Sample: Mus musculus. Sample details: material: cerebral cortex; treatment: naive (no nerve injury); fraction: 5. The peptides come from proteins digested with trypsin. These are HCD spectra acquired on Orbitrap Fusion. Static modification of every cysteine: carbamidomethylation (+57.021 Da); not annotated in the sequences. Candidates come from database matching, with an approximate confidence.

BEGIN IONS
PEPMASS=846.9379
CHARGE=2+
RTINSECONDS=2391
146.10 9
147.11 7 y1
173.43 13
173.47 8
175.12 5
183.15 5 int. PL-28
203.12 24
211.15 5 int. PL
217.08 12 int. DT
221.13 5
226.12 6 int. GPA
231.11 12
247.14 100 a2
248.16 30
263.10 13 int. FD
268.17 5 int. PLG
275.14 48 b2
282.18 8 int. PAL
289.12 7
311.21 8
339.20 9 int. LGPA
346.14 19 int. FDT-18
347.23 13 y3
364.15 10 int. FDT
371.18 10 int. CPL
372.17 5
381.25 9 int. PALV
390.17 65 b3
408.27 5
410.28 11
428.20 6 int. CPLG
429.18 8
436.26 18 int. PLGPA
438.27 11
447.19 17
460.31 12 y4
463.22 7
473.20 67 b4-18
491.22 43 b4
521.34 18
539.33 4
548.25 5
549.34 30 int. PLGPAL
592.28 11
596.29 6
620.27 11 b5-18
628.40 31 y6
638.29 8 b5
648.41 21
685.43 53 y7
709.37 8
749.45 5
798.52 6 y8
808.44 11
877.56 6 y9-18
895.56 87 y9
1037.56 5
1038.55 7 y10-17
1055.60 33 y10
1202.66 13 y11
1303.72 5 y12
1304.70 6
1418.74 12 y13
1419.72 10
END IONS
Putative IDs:
  (+26.02)-TFDTFCPLGPALVTK: 0.90
Precursor mass error: +1.2 ppm
Intensity explained: 73%
Cleavages seen: 11 of 14
Neutral mass: 1691.861 Da
Order not fixed by the main ion series: T1-F2, P10-A11, V13-T14